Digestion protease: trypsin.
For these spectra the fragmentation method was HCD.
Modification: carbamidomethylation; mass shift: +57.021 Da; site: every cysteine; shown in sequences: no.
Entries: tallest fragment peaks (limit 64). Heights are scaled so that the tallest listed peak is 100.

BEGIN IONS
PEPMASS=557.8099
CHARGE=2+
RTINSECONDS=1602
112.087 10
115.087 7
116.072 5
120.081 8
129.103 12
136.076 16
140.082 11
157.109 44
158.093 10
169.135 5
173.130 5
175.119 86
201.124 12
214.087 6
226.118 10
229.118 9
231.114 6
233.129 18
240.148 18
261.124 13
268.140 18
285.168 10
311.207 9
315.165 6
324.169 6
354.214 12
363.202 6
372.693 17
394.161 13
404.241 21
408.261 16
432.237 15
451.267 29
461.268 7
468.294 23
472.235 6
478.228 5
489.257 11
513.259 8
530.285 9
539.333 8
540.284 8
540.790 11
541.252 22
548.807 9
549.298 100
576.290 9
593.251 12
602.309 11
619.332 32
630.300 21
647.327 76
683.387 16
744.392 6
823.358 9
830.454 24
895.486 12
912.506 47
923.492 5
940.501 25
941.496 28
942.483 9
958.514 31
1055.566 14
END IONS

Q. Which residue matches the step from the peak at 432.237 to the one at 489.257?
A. Taking the difference yields 57.020, in agreement with glycine (G), residue mass 57.021.

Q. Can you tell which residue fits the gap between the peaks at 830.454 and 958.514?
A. A residue mass of 128.059, that of glutamine (Q), matches the observed gap of 128.060.

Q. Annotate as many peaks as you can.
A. y1 at 175.119, y4 at 468.294, y5 at 539.333, y7 at 683.387, y8 at 830.454, y9 at 958.514, b2 at 285.168, b3 at 432.237, b4 at 489.257, b5 at 576.290, b6 at 647.327, b6^2 at 324.169, b7^2 at 372.693, b9 at 940.501, y1-H2O at 157.109, y1-NH3 at 158.093, y3-NH3 at 354.214, y4-NH3 at 451.267, b2-NH3 at 268.140, b4-NH3 at 472.235, b6-NH3 at 630.300, b6-H2O^2 at 315.165, a3 at 404.241, a6 at 619.332, a9 at 912.506, precursor-H2O^2 at 548.807, precursor-NH3^2 at 549.298, imm R-NH3 at 112.087, imm F at 120.081

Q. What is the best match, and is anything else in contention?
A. RQFGSAPPVR (confidence 99%)

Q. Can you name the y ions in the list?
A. y1, y4, y5, y7, y8 and y9.

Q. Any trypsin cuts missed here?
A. Number missed: 1, directly after R1.